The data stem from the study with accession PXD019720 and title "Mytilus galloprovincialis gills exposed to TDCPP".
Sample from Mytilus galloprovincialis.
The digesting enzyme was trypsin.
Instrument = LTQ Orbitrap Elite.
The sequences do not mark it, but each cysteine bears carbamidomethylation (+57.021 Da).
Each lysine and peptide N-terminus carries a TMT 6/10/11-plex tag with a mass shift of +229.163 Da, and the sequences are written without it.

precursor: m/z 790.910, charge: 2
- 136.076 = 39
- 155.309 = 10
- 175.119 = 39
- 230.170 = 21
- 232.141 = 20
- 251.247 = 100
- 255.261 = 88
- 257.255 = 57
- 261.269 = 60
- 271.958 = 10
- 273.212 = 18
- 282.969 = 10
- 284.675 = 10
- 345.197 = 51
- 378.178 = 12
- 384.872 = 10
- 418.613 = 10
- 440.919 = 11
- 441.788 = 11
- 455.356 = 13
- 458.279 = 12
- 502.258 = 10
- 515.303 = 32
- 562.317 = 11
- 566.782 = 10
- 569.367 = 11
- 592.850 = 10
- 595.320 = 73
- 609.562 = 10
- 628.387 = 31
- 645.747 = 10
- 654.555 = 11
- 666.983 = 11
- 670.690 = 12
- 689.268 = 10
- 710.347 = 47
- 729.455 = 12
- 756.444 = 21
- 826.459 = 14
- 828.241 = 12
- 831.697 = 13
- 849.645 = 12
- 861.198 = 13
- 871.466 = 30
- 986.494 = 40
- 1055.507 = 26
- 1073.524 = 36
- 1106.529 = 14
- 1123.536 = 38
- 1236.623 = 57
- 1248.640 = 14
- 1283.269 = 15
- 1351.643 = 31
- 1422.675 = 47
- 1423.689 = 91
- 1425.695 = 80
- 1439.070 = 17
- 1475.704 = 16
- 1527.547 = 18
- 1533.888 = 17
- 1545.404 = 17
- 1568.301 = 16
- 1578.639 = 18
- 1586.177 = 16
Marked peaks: 595.32 is y5; 1236.62 is y11; 345.20 is b1; 710.35 is y6; 986.49 is b7; 136.08 is imm(Y); 175.12 is y1; 1123.54 is y10; 1073.52 is b8; 515.30 is b3; 628.39 is b4; 871.47 is b6; 230.17 is whole tag; 756.44 is b5; 232.14 is y2; 458.28 is b2; 378.18 is y3-17
ID: DLGLQDDSLYGR
P(correct): 0.99
Monoisotopic mass: 1579.8045 Da; Backbone bonds with an ion: 10 of 11; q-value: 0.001; Precursor neutral mass: 1579.805 Da; Order not shown by the fragments: L9-Y10